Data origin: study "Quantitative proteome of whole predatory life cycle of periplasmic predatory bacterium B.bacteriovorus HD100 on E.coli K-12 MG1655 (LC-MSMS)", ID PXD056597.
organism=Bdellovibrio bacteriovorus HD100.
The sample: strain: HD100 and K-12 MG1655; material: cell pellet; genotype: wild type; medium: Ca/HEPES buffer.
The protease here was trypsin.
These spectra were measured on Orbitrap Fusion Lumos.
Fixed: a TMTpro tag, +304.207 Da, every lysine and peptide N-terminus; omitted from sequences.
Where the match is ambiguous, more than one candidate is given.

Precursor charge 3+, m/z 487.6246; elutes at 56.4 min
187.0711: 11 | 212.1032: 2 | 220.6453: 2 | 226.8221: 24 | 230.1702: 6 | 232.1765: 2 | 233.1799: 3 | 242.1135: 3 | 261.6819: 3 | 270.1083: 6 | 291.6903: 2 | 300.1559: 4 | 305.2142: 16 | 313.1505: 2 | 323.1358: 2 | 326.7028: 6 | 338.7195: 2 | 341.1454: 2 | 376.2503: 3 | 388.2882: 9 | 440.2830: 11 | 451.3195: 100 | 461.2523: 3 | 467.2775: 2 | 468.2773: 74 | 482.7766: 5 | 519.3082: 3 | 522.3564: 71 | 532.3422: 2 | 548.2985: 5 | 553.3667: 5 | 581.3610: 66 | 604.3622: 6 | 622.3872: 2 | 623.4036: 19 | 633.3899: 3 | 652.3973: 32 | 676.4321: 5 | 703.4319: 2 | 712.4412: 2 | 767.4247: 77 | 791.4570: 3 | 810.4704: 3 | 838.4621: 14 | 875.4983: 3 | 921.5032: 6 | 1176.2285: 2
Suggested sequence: YLADATAK (99%)
PTMs: only the fixed ones | Molecular formula: C54[13C]14H111N11[15N]4O19 | Calculated monoisotopic mass: 1459.8532 Da | Cleavages seen: 7 of 7 | Measured neutral mass: 1459.852 Da
Annotated peaks:
451.32: y1 +K
522.36: y2 +A
261.68: y2²⁺
623.40: y3 +T
468.28: b1 +Y
581.36: b2 +L
652.40: b3 +A
767.42: b4 +D
838.46: b5 +A
676.43: y4-H2O
338.72: y4-H2O²⁺
791.46: y5-H2O
921.50: b6-H2O
440.28: a1
553.37: a2
810.47: a5
187.07: AD internal
300.16: LAD internal
305.21: intact tag